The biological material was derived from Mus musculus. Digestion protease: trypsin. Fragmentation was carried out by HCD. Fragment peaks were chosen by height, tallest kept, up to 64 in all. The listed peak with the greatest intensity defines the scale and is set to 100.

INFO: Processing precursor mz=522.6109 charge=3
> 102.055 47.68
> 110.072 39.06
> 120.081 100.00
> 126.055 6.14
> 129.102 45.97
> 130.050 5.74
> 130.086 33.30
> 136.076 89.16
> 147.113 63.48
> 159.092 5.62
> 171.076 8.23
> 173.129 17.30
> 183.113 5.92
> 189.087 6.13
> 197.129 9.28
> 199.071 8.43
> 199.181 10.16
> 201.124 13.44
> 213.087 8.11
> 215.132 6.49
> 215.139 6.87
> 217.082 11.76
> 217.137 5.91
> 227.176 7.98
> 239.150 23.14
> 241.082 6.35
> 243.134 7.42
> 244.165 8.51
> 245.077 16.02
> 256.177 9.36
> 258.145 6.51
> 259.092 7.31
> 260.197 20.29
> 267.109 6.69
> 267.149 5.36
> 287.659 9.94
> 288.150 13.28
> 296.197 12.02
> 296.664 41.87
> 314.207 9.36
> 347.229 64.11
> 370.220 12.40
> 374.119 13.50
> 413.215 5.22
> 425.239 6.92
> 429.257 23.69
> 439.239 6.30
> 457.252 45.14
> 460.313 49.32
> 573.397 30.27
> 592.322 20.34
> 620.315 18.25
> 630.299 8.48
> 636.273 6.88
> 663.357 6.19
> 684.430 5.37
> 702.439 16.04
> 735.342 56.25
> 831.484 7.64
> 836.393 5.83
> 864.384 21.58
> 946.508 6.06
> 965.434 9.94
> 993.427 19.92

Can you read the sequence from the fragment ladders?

The precursor has m/z 522.6109 and charge 3+, which gives a neutral mass of 1564.811 Da.

In the y series, reading runs from the C-terminus and begins at water plus a proton (19.018):
y1 147.113: +128.095 = K
y2 260.197: +113.084 = L/I
y3 347.229: +87.032 = S
y4 460.313: +113.084 = L/I
y5 573.397: +113.084 = L/I
y6 702.439: +129.042 = E
y7 831.484: +129.045 = E
y8 946.508: +115.024 = D
Subtract the last y ion from the whole peptide (MH+): 619.31 = a stretch of undetermined residues

Series: b; read from: N-terminus; start: a proton (1.007):
b2 256.177: +255.170 = a gap (could be R + V, in either order)
b3 370.220: +114.043 = N
b4 457.252: +87.032 = S
b5 620.315: +163.063 = Y
b6 735.342: +115.027 = D
b7 864.384: +129.042 = E
b8 993.427: +129.043 = E

So far the sequence reads <255.170>NSYDEELLSLK, with masses in place of the unread parts. L stands for leucine or isoleucine, which have the same mass.

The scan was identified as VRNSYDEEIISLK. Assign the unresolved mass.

255.170: VR, 255.170 by calculation
Peptide mass: 1564.810 Da (calculated).

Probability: 99%
Assignments: 102.055 (Imm-E) | 120.081 (b2-NH3^2) | 129.102 (y1-H2O) | 130.086 (y1-NH3) | 136.076 (Imm-Y) | 147.113 (y1) | 173.129 (internal IS-CO) | 183.113 (internal IS-H2O) | 199.181 (internal II-CO) | 201.124 (internal IS) | 215.139 (internal EI-CO) | 217.082 (internal DE-CO) | 227.176 (internal II) | 239.150 (b2-NH3) | 241.082 (internal EE-H2O) | 243.134 (internal EI) | 245.077 (internal DE) | 256.177 (b2) | 259.092 (internal EE) | 260.197 (y2) | 296.197 (internal IIS-H2O) | 314.207 (internal IIS) | 347.229 (y3) | 370.220 (b3) | 374.119 (internal DEE) | 429.257 (a4) | 439.239 (b4-H2O) | 457.252 (b4) | 460.313 (y4) | 573.397 (y5) | 592.322 (a5) | 620.315 (b5) | 684.430 (y6-H2O) | 702.439 (y6) | 735.342 (b6) | 831.484 (y7) | 836.393 (a7) | 864.384 (b7) | 946.508 (y8) | 965.434 (a8) | 993.427 (b8)